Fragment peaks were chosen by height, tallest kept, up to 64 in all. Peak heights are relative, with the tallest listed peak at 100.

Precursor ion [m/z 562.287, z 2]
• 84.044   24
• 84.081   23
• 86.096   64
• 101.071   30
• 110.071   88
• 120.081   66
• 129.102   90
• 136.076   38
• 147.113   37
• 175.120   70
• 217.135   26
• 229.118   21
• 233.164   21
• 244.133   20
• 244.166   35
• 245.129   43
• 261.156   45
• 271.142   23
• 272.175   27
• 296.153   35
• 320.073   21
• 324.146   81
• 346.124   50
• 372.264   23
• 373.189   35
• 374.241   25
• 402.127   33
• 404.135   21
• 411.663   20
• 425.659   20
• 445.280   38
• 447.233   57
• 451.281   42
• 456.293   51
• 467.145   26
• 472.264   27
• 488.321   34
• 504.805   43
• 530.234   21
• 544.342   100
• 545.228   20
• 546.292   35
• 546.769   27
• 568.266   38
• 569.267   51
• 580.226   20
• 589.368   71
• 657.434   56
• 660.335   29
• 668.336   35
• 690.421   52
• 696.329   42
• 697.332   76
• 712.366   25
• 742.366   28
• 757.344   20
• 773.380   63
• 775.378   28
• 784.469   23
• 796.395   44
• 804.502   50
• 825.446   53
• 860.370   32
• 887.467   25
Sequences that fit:
1) C[Cysteinyl]PFIVALNK, probability 0.90
Modified residues: cysteinylation on C1
Calculated mass: 1122.5566 Da
Protein's organism: Homo sapiens
Explained peaks:
- 147.113: y1 +K
- 261.156: y2 +N
- 374.241: y3 +L
- 445.280: y4 +A
- 544.342: y5 +V
- 657.434: y6 +I
- 804.502: y7 +F
- 451.281: y8++ +P
- 320.073: b2 +C[Cysteinyl]P
- 467.145: b3 +F
- 580.226: b4 +I
- 129.102: y1-H2O
- 244.133: y2-NH3
- 84.081: immonium K-NH3
- 86.096: immonium L/I
- 120.081: immonium F

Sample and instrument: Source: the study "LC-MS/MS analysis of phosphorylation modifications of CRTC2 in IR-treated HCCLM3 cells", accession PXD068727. Sample from Homo sapiens. Recorded for this sample: strain: HCCLM3; material: cells; treatment: ionizing irradiation; extract: CRTC2 pull-down, tryptic digest. The peptides come from proteins digested with trypsin. Spectra from Orbitrap Eclipse, fragmentation method HCD.